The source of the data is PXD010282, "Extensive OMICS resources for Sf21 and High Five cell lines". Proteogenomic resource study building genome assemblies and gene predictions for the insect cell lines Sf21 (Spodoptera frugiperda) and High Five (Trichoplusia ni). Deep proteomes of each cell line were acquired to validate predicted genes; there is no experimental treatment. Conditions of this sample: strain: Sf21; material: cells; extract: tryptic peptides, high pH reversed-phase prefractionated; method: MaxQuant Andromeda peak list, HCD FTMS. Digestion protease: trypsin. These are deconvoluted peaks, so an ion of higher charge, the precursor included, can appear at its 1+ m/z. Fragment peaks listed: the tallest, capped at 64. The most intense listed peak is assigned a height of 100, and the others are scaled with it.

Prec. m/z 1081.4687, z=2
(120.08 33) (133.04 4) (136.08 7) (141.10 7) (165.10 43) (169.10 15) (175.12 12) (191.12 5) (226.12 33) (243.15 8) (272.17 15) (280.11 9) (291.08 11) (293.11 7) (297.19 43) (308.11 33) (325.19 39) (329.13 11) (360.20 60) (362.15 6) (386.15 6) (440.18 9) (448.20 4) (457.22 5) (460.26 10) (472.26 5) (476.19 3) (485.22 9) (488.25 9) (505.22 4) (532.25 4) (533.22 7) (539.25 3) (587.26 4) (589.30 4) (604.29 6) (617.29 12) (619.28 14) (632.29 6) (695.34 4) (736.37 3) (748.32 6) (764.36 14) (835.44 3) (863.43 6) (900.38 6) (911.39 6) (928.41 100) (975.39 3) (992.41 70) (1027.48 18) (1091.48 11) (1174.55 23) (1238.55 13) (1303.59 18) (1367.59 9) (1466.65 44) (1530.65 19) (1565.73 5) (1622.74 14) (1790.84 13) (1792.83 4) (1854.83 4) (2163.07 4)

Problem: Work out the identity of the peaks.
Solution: immonium F (120.08) | immonium C(cam) (133.04) | immonium Y (136.08) | y1 (175.12) | internal-PAG (226.12) | a2 (280.11) | b2 (308.11) | internal-PAGV (325.19) | internal-C(+57.02)PA (329.13) | y3 (360.20) | internal-C(+57.02)PAG (386.15) | internal-YEF (440.18) | a4 (448.20) | b4 (476.19) | internal-PAGVY (488.25) | a5 (505.22) | y5 (532.25) | b5 (533.22) | internal-VYEF (539.25) | a6 (604.29) | internal-PAGVYE (617.29) | y6 (619.28) | b6 (632.29) | y7 (748.32) | y9-CH4SO (928.41) | y9-NH3 (975.39) | y9 (992.41) | y10-CH4SO (1027.48) | y10 (1091.48) | y11-CH4SO (1174.55) | y11 (1238.55) | y12-CH4SO (1303.59) | y12 (1367.59) | y13-CH4SO (1466.65) | y13 (1530.65) | y14-CH4SO (1565.73) | y15-CH4SO (1622.74) | y17-CH4SO (1790.84) | y17 (1854.83)

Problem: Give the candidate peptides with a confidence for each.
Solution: FC(+57.02)PAGVYEFVPM(+15.99)ESGDGQR
Posterior probability: 99%

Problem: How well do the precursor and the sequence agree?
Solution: The calculated m/z comes out at 1081.4695, for an error of -0.8 ppm.

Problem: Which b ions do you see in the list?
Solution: b2, b4, b5 and b6.

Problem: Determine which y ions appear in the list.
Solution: y1, y3, y5, y6, y7, y9, y10, y11, y12, y13 and y17.